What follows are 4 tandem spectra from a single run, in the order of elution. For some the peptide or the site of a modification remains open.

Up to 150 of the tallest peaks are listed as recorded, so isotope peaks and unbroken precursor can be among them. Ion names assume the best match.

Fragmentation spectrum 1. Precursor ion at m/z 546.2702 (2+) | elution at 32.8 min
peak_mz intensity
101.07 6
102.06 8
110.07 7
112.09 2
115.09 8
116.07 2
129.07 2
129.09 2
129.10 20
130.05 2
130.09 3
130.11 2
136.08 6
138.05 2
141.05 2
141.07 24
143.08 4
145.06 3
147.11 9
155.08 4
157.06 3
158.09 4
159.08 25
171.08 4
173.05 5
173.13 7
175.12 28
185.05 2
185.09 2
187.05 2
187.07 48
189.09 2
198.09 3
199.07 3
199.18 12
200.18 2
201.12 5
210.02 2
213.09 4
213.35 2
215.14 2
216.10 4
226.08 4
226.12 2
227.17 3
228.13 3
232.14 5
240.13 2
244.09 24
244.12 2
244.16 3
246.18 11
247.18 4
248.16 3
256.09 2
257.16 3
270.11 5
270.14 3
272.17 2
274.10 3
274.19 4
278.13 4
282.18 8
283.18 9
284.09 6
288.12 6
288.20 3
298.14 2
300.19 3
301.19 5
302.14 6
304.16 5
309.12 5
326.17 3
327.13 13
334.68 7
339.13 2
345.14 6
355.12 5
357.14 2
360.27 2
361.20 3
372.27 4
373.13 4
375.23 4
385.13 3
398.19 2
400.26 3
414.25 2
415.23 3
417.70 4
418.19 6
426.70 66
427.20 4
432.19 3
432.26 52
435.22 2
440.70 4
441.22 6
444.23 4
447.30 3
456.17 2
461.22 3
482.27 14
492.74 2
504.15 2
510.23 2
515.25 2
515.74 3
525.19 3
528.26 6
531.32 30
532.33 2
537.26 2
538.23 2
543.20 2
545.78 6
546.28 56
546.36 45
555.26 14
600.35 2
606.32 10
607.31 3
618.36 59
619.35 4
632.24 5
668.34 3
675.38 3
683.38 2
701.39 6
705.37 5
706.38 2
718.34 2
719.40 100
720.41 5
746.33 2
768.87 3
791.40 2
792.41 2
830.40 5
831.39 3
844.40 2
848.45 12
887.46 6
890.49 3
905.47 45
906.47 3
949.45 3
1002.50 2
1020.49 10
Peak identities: imm. E 102.06 | imm. R-NH3 112.09 | N(deam)G-CO internal 145.06 | y(1)-NH3 158.09 | a(2) 159.08 | TS-H2O internal 171.08 | N(deam)G internal 173.05 | TV-CO internal 173.13 | y(1) 175.12 | b(2) 187.07 | TS internal 189.09 | TV internal 201.12 | a(3) 216.10 | b(3)-H2O 226.08 | b(3) 244.09 | y(2)-NH3 257.16 | GET-H2O internal 270.11 | y(2) 274.19 | GET internal 288.12 | a(4) 345.14 | b(4)-H2O 355.12 | b(4) 373.13 | y(3) 375.23 | y(4)-H2O 414.25 | y(4)-NH3 415.23 | y(4) 432.26 | y(9)-H2O(2+) 444.23 | y(5) 531.32 | y(5)+i 532.33 | parent-H2O(2+) 537.26 | b(6)-H2O 543.20 | y(6)-H2O 600.35 | y(6) 618.36 | y(7)-H2O 701.39 | y(7) 719.40 | y(7)+i 720.41 | y(8) 848.45 | y(9)-H2O 887.46 | y(9) 905.47 | y(9)+i 906.47 | y(10) 1020.49
Top hit: AN(deam)GETSVGTVR
Certainty: 99%

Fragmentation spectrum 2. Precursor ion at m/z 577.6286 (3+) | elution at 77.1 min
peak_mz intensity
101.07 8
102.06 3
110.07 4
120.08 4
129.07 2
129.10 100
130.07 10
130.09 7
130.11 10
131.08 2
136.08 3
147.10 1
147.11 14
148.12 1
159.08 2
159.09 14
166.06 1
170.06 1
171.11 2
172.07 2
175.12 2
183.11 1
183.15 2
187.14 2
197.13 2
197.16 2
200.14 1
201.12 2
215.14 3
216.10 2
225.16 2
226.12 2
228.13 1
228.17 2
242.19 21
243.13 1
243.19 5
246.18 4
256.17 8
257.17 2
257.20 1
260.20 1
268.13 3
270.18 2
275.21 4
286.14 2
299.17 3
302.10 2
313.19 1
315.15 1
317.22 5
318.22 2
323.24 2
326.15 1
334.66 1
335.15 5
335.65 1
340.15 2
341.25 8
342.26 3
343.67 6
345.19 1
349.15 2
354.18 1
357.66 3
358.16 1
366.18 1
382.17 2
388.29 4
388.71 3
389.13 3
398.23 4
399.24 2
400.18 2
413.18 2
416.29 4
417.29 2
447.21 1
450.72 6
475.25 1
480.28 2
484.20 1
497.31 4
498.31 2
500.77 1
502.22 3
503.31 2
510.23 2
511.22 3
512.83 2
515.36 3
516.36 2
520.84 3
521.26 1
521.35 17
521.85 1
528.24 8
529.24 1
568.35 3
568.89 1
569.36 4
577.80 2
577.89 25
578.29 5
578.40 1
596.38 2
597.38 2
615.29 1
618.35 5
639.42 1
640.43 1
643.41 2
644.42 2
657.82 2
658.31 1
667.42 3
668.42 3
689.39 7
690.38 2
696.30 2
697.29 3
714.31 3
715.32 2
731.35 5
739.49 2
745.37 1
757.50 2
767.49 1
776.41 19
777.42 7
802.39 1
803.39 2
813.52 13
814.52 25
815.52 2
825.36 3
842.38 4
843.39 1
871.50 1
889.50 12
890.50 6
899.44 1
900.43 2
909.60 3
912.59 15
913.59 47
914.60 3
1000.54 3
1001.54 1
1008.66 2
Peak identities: imm. Q 101.07 | imm. E 102.06 | y(1)-H2O 129.10 | y(1)-NH3 130.09 | y(1)-H2O+i 130.11 | y(1) 147.11 | y(1)+i 148.12 | imm. W 159.09 | y(2)-H2O 257.20 | b(2)-H2O 268.13 | y(2) 275.21 | b(2) 286.14 | ADD internal 302.10 | y(6)(2+) 345.19 | b(5)-NH3(2+) 349.15 | b(5)(2+) 357.66 | b(5)(2+)+i 358.16 | b(3)-H2O 382.17 | y(3) 388.29 | y(7)(2+) 388.71 | SADD internal 389.13 | b(3) 400.18 | b(6)-NH3(2+) 413.18 | y(9)-NH3(2+) 500.77 | y(4) 503.31 | b(4)-H2O 510.23 | b(4)-NH3 511.22 | b(4) 528.24 | b(4)+i 529.24 | y(5) 618.35 | y(6) 689.39 | y(6)+i 690.38 | b(5)-H2O 696.30 | b(5)-NH3 697.29 | b(5) 714.31 | b(5)+i 715.32 | y(7) 776.41 | y(7)+i 777.42 | b(6)-NH3 825.36 | b(6) 842.38 | y(8)-H2O 871.50 | y(8) 889.50 | y(8)+i 890.50 | y(9)-NH3 1000.54 | y(9)-NH3+i 1001.54
Top hit: (fo)-EKNQWQLSADDLKK
Certainty: 90%

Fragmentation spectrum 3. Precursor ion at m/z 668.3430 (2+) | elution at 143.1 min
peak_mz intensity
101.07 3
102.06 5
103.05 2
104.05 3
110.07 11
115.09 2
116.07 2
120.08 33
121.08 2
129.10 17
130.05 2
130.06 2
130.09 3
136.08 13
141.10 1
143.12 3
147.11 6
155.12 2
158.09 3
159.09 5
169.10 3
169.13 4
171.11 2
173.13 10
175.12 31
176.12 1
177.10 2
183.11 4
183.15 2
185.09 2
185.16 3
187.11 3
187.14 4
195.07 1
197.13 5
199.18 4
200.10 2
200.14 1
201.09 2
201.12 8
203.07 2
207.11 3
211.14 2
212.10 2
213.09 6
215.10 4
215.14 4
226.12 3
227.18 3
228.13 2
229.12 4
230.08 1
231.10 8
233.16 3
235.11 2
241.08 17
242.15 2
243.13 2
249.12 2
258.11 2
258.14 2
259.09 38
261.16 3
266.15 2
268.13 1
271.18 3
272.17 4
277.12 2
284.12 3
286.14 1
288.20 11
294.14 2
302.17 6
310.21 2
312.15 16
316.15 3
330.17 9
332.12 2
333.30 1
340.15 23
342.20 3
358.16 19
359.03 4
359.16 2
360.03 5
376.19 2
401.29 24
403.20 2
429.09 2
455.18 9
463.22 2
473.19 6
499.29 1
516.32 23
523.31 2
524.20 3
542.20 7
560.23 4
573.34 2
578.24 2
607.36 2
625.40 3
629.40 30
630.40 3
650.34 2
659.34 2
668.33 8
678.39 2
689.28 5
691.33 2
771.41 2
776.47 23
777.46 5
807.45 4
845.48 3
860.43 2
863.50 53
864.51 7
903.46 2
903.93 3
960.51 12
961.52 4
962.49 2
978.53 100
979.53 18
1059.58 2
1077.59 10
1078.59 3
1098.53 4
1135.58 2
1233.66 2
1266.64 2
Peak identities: imm. E 102.06 | imm. F 120.08 | imm. F+i 121.08 | a(1) 130.05 | y(1)-NH3 158.09 | TV-CO internal 173.13 | y(1) 175.12 | y(1)+i 176.12 | TV-H2O internal 183.11 | VD-CO internal 187.11 | LL-CO internal 199.18 | TV internal 201.12 | DS internal 203.07 | SF-CO internal 207.11 | VD internal 215.10 | LL internal 227.18 | LD internal 229.12 | a(2) 231.10 | FL-CO internal 233.16 | SF internal 235.11 | b(2)-H2O 241.08 | b(2) 259.09 | FL internal 261.16 | y(2)-NH3 271.18 | y(2) 288.20 | TVD internal 316.15 | a(3) 330.17 | b(3)-H2O 340.15 | LDL internal 342.20 | b(3) 358.16 | b(3)+i 359.16 | FLD internal 376.19 | y(3) 401.29 | b(4)-H2O 455.18 | DSFL internal 463.22 | b(4) 473.19 | y(4)-NH3 499.29 | y(4) 516.32 | y(5) 629.40 | y(5)+i 630.40 | parent-H2O(2+) 659.34 | b(6)-H2O 689.28 | y(6) 776.47 | y(7) 863.50 | y(8)-H2O 960.51 | y(8)-H2O+i 961.52 | y(8) 978.53 | y(8)+i 979.53 | y(9)-H2O 1059.58 | y(9) 1077.59 | y(9)+i 1078.59
Top hit: (fo)-ETVDSFLDLLR
Certainty: 75%
Alternative assignments: ET(fo)VDSFLDLLR [10%]
Same sequence; the site is what is uncertain.

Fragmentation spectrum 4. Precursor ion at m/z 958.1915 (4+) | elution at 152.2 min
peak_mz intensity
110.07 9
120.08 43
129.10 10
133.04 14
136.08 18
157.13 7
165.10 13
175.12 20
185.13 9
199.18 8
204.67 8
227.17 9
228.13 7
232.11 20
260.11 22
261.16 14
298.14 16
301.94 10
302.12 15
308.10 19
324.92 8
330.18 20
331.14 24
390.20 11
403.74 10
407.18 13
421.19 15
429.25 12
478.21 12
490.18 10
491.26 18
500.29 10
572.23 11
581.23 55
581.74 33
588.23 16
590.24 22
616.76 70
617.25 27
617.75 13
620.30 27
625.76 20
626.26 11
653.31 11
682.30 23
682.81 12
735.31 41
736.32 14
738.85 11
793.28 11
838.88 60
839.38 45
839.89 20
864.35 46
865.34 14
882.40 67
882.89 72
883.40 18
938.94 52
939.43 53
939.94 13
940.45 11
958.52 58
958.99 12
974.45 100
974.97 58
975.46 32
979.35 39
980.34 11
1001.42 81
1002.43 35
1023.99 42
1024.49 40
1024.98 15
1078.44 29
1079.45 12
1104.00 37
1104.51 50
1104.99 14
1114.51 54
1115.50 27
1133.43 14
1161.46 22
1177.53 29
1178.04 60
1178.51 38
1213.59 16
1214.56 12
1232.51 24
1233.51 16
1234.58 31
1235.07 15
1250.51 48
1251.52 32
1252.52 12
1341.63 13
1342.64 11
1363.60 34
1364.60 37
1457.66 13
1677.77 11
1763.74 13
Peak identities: imm. H 110.07 | imm. F 120.08 | imm. C(cam) 133.04 | imm. Y 136.08 | AI-CO internal 157.13 | y(1) 175.12 | AI internal 185.13 | II-CO internal 199.18 | II internal 227.17 | QV internal 228.13 | C(cam)V-CO internal 232.11 | C(cam)V internal 260.11 | IF internal 261.16 | FC(cam) internal 308.10 | C(cam)VA internal 331.14 | y(3) 390.20 | FC(cam)V internal 407.18 | IFC(cam) internal 421.19 | FC(cam)VA internal 478.21 | b(7)(2+) 490.18 | y(4) 491.26 | b(9)-H2O(2+) 581.23 | b(9)-H2O(2+)+i 581.74 | b(4) 588.23 | b(9)(2+) 590.24 | b(10)-H2O(2+) 616.76 | b(10)-H2O(2+)+i 617.25 | y(5) 620.30 | b(10)(2+) 625.76 | b(10)(2+)+i 626.26 | b(11)(2+) 682.30 | b(11)(2+)+i 682.81 | b(12)(2+) 738.85 | y(14)(2+) 838.88 | y(14)(2+)+i 839.38 | y(7) 864.35 | y(15)(2+) 882.40 | y(30)(4+) 883.40 | y(16)(2+) 938.94 | y(16)(2+)+i 939.43 | y(16)(2+)+2i 939.94 | y(16)(2+)+3i 940.45 | y(17)(2+) 974.45 | b(7) 979.35 | y(8) 1001.42 | y(8)+i 1002.43 | y(18)(2+) 1023.99 | y(18)(2+)+i 1024.49 | b(17)-H2O(2+) 1024.98 | b(8) 1078.44 | y(19)(2+) 1104.00 | y(19)(2+)+i 1104.51 | y(9) 1114.51 | y(9)+i 1115.50 | b(9)-H2O 1161.46 | y(20)(2+) 1177.53 | y(20)(2+)+i 1178.04 | y(10) 1213.59 | b(10)-H2O 1232.51 | b(10)-H2O+i 1233.51 | b(10) 1250.51 | b(10)+i 1251.52 | b(10)+2i 1252.52 | y(11) 1341.63 | y(11)+i 1342.64 | b(11) 1363.60 | b(11)+i 1364.60
Top hit: WIHC(triox)FEDVTAIIFC(cam)VALSGYDQVLHEDETTNR
Certainty: 85%

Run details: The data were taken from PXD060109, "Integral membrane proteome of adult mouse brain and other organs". The sample comes from Mus musculus. Label-free quantitative proteomics of integral membrane fractions from brain and other organs of adult wild-type mice, used to compare the abundance of calcium transport systems (PMCA, NCX, SERCA) across tissues. There is one run per tissue. The digesting enzyme was trypsin.